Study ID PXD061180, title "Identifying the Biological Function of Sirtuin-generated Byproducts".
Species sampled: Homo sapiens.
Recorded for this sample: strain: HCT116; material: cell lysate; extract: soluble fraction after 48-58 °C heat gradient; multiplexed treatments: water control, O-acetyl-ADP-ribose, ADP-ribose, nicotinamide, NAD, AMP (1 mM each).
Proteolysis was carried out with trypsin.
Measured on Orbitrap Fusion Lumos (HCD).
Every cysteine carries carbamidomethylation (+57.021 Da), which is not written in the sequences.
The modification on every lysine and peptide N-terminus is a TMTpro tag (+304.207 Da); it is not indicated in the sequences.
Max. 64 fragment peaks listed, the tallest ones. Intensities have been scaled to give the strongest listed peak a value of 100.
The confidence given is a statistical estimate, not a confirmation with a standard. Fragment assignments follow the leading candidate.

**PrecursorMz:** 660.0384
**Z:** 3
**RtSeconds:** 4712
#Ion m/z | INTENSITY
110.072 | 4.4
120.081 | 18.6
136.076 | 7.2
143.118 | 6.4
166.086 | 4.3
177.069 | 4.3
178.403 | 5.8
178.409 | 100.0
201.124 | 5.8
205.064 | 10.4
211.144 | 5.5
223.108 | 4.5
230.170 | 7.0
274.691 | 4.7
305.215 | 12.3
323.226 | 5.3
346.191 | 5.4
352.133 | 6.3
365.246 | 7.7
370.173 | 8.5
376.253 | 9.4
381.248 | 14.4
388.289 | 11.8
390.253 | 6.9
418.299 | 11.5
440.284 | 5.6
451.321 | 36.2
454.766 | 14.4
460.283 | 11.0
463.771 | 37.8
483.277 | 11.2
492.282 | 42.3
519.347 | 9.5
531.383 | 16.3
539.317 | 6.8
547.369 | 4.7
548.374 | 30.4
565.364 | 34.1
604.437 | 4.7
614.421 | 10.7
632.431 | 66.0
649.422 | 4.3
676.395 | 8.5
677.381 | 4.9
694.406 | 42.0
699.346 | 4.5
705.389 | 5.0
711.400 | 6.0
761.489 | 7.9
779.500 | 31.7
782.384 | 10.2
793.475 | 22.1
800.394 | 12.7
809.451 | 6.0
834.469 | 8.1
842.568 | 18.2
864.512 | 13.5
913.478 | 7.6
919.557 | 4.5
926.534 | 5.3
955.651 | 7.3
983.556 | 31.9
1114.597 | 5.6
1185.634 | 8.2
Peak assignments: 120.081 is immonium F, 177.069 is int. M(+15.99)G-CO, 205.064 is int. M(+15.99)G, 305.215 is tag ion, 352.133 is int. FM(+15.99)G, 418.299 is b1, 451.321 is y1, 531.383 is b2, 565.364 is y2, 604.437 is a3, 614.421 is b3-H2O, 632.431 is b3, 676.395 is y3-H2O, 677.381 is y3-NH3, 694.406 is y3, 761.489 is b4-H2O, 779.500 is b4, 793.475 is y4, 864.512 is y5, 919.557 is b6-CH4SO, 926.534 is b5, 983.556 is b6, 1114.597 is b7, 1185.634 is b8
Match: LLTFM(+15.99)GMAVENK
P(correct): 0.99
Chemical formula: C76[13C]14H150N16[15N]4O24S2 | Theoretical neutral mass: 1977.0924 Da | Error: +0.5 ppm | Matched intensity: 46% | Backbone bonds with an ion: 11 of 11